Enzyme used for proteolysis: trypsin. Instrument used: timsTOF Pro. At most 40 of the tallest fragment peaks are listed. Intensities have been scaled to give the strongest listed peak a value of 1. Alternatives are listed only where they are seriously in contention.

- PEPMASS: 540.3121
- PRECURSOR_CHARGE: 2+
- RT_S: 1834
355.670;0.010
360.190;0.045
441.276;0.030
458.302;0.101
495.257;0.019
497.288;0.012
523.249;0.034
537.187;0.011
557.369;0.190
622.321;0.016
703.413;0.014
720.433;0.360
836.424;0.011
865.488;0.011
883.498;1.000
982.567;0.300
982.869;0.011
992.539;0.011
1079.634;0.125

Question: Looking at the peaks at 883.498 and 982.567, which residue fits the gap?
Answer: The gap comes to 99.069. The residue that fits is valine (V), residue mass 99.068.

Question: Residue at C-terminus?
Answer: Arginine, R.

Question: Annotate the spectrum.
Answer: [(360.190, "b(3)"), (441.276, "y(4)-17"), (458.302, "y(4)"), (495.257, "a(4)"), (523.249, "b(4)"), (557.369, "y(5)"), (622.321, "b(5)"), (703.413, "y(6)-17"), (720.433, "y(6)"), (883.498, "y(7)"), (982.567, "y(8)")]

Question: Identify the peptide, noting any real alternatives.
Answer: PVYYVGILR
P(correct): 0.99
Other possibilities: -

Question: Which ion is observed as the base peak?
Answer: You are looking at y(7) at m/z 883.498, which corresponds to the last 7 residues (YYVGILR), charge 1+.

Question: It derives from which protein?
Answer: Uncharacterized protein (PDIGIT_LOCUS13697, A0A9W4XQG9), residues 2 to 10.